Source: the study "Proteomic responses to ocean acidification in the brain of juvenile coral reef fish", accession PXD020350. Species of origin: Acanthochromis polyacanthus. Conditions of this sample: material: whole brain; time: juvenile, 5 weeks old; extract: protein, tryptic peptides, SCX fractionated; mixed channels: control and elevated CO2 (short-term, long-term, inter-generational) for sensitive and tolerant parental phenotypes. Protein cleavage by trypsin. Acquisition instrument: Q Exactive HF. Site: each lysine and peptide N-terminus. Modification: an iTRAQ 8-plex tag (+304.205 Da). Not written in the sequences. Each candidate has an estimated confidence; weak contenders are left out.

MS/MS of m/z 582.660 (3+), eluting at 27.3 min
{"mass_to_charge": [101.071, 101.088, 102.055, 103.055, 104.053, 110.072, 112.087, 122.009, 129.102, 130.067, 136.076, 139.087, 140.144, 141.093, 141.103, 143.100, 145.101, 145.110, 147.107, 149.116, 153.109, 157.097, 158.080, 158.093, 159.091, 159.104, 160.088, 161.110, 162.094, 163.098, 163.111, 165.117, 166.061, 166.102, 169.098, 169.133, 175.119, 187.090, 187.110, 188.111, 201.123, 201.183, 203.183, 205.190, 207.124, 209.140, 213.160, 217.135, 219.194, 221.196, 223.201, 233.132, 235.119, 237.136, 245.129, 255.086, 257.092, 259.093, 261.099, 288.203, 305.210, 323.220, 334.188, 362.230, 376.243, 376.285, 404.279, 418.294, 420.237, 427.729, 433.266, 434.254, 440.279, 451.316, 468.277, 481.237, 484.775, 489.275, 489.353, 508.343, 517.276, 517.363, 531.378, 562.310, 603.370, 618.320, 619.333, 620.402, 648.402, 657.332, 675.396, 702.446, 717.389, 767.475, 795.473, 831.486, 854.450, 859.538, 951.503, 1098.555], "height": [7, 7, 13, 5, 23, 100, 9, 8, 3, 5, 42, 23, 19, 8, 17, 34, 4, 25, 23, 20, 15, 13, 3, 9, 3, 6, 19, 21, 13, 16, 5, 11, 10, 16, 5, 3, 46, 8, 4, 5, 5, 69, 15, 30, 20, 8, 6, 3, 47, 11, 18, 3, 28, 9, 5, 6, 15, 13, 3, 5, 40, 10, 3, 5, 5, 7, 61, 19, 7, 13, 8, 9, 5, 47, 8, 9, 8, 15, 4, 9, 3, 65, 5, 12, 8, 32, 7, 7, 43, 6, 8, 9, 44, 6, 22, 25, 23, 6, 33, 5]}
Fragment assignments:
| m/z | ion |
|---|---|
| 110.072 | H immonium |
| 517.363 | b2 |
| 404.279 | b1 |
| 175.119 | y1 |
| 717.389 | y6 |
| 648.402 | b3 |
| 305.210 | tag ion |
| 951.503 | y8 |
| 618.320 | y5 |
| 104.053 | M immonium |
| 854.450 | y7 |
| 795.473 | b4 |
| 489.275 | y4 |
| 102.055 | E immonium |
| 427.729 | y7++ |
| 158.093 | y1-NH3 |
| 112.087 | R-NH3 immonium |
| 620.402 | a3 |
| 376.285 | a1 |
| 767.475 | a4 |
| 288.203 | y2 |
| 1098.555 | y9 |
| 334.188 | internal-PHV |
Suggested sequence: VLMFPHVENSIR
Estimated confidence: 0.99
Modified residues: only the fixed ones
Calculated monoisotopic mass: 1744.9601 Da
Explained intensity: 39%
Backbone bonds with an ion: 10 of 11
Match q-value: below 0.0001
From protein: Threonine aldolase 1 (A0A3Q1FZ45)
Protein positions: 386-397
Neutral mass: 1744.958 Da